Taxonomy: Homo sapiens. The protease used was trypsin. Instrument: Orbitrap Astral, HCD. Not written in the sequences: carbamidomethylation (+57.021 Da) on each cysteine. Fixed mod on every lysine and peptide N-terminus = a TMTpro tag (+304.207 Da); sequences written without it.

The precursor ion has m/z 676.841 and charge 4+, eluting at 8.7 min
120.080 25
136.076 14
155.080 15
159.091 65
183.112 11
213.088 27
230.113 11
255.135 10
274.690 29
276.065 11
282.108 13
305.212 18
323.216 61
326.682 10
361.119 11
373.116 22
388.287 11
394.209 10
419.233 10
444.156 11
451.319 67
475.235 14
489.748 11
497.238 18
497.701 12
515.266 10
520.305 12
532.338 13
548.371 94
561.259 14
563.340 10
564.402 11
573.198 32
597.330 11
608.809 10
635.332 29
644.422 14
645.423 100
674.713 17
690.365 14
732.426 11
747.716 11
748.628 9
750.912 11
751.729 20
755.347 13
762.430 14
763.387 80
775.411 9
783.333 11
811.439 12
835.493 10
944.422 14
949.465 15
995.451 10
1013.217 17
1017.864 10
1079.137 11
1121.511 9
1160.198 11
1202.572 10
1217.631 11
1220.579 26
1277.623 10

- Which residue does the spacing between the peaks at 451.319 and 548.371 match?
  The observed gap, 97.052, agrees with the residue mass of proline (P), 97.053.

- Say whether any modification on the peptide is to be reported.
  Nope.

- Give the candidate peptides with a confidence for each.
  SQDQWDGVGPLPDCAEPPK [0.99]

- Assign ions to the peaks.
  y_1 +K (451.319) | y_2 +P (548.371) | y_2++ (274.690) | y_3 +P (645.423) | y_3++ (323.216) | b_2 +SQ (520.305) | b_3 +D (635.332) | b_4 +Q (763.387) | b_5 +W (949.465) | b_7 +DG (1121.511) | b_8 +V (1220.579) | b_8-H2O (1202.572) | int GP (155.080) | int PD (213.088) | int DC (276.065) | int CAE (361.119) | int PDC (373.116) | int PDCA (444.156) | int PDCAE (573.198) | imm. W (159.091) | whole tag (305.212)

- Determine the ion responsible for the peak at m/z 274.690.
  The ion y_2++ accounts for m/z 274.690: the last 2 residues (PK), charge 2+.

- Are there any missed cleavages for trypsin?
  There are none.

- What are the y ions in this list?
  y1, y2 and y3.

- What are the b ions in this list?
  b2, b3, b4, b5, b7 and b8.